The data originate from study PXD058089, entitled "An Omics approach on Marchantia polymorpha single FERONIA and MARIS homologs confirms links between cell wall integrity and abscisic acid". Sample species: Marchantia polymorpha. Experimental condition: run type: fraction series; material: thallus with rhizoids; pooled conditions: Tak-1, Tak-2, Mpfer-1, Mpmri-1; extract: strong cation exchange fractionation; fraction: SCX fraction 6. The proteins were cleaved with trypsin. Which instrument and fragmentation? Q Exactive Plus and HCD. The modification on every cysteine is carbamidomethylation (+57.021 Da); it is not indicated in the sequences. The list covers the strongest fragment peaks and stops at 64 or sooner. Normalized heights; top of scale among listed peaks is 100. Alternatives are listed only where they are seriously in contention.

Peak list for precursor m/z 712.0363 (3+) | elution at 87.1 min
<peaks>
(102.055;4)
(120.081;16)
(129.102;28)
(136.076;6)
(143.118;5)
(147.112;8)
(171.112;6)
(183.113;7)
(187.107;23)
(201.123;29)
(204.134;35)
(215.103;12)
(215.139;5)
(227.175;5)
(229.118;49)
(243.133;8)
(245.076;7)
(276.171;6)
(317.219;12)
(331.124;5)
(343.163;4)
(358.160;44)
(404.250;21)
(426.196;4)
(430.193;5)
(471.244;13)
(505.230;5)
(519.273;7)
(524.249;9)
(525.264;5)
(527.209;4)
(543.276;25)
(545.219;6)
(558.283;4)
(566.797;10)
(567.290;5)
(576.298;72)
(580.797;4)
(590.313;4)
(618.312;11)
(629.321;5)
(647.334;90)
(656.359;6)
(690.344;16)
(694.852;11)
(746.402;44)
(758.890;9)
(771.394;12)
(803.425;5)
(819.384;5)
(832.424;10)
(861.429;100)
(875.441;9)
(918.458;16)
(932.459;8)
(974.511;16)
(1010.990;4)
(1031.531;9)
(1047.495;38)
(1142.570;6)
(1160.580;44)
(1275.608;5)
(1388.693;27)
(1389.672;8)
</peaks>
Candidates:
1) LDELFKEGDLIDVAGDSIGK 99%
Modifications: none
Molecular formula: C94H152N22O34
Calculated mass: 2133.0841 Da
Mass error: +1.4 ppm
Matched intensity: 86%
Cleavages seen: 18 of 19
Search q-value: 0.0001
Order taken from the database: L1-D2
Ion assignments:
immonium E 102.055
immonium F 120.081
y1-H2O 129.102
VA-CO internal 143.118
y1 147.112
VA internal 171.112
y2-NH3 187.107
a2 201.123
y2 204.134
DV internal 215.103
EL-CO internal 215.139
LI internal 227.175
b2 229.118
EL internal 243.133
DE internal 245.076
FK internal 276.171
y3 317.219
AGDS internal 331.124
DVAG internal 343.163
b3 358.160
y4 404.250
KEGD internal 430.193
b4 471.244
DELF internal 505.230
y5 519.273
b9^2 524.249
y6-H2O 558.283
y6 576.298
b10^2 580.797
a5 590.313
b5 618.312
y7-H2O 629.321
y7 647.334
b12^2 694.852
b6 746.402
y15^2 758.890
b14-NH3^2 771.394
y16^2 832.424
y9 861.429
b7 875.441
b8 932.459
y10 974.511
b9 1047.495
b10-H2O 1142.570
b10 1160.580
b12 1388.693